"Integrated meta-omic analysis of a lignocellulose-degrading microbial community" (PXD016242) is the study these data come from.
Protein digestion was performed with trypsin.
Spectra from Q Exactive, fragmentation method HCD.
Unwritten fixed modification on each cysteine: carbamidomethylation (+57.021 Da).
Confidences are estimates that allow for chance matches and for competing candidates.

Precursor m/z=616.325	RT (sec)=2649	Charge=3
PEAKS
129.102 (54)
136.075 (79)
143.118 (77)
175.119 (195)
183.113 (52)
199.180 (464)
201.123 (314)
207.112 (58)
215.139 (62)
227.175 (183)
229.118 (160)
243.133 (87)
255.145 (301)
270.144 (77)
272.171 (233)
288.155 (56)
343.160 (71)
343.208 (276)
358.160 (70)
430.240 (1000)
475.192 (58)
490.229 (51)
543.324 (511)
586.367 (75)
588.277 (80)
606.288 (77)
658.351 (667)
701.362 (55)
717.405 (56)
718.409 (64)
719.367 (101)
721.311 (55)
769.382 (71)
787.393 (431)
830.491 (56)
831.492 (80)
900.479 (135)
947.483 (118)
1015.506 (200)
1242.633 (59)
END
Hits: {"LISGSFGGIN[Deamidated]LEDISAPR": "probable, 85%", "LLSGSFGGIN[Deamidated]LEDISAPR": "outside chance, 15%"}
I/L variants: identical fragment masses.
Modifications: deamidation on N10 | Formula: C81H131N21O28 | Matched intensity: 86% | Backbone bonds with an ion: 12 of 17 | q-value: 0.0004 | Observed mass: 1845.953 Da | Residues the ladder does not order: S3-F6
Interpreted peaks for the leading candidate: y1 (175.119), int IS-H2O (183.113), a2 (199.180), int IS (201.123), y4-NH3^2 (207.112), int LE-CO (215.139), b2 (227.175), int IN[Deamidated] (229.118), int LE (243.133), y2-NH3 (255.145), y2 (272.171), int GGIN[Deamidated] (343.160), y3 (343.208), int N[Deamidated]LE (358.160), y4 (430.240), y5 (543.324), y6 (658.351), b8-H2O (701.362), b8 (719.367), y7-H2O (769.382), y7 (787.393), y8 (900.479), b10 (947.483), y9 (1015.506), y12 (1242.633)